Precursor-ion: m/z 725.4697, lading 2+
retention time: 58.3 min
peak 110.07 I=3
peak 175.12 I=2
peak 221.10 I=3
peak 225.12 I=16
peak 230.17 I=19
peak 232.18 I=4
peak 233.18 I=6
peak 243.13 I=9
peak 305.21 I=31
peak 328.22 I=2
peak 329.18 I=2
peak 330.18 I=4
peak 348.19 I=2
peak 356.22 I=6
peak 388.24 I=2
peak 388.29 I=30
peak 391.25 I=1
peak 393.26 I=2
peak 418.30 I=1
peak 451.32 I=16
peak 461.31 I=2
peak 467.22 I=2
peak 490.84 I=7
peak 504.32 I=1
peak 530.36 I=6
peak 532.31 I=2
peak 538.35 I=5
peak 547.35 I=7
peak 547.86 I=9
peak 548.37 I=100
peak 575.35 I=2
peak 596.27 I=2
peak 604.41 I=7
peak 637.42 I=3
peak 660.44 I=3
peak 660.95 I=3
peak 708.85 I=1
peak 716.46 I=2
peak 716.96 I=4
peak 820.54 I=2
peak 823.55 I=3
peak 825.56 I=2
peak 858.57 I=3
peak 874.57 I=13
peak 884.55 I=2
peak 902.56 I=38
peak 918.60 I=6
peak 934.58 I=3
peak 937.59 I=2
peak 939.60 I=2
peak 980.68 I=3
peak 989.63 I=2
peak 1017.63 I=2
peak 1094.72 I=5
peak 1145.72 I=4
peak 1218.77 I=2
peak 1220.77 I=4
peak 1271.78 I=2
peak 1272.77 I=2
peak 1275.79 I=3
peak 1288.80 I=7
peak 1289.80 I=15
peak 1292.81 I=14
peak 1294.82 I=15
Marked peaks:
  451.32 y1 +K[TMTpro]
  548.37 y2 +P
  980.68 y3 +K[TMTpro]
  1094.72 y4 +N
  547.86 y4++
  604.41 y5++ +L
  660.95 y6++ +L
  243.13 b2 +[Acetyl]-SL
  356.22 b3 +L
  902.56 b5 +NK[TMTpro]
  530.36 y2-H2O
  225.12 b2-H2O
  884.55 b5-H2O
  328.22 a3
  874.57 a5
  716.46 p-H2O++
  716.96 p-NH3++
  547.35 NK[TMTpro] internal
  660.44 LNK[TMTpro] internal
  305.21 whole tag
Interpretation: [Acetyl]-SLLNK[TMTpro]PK[TMTpro] (99%)
Elemental formula: C54[13C]14H118N12[15N]4O17
Theoretical neutral mass: 1448.9212 Da
Cleavages seen: 6 of 6
Source protein: Small nuclear ribonucleoprotein Sm D2 (SNRPD2, P62316)
Position in protein: 2-8
Precursor neutral mass: 1448.925 Da

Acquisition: Sample details: organism: Homo sapiens; influenza A virus; strain: A549; material: cells; fraction: F13. The protein sample was treated with trypsin for digestion. Which fragmentation method? HCD.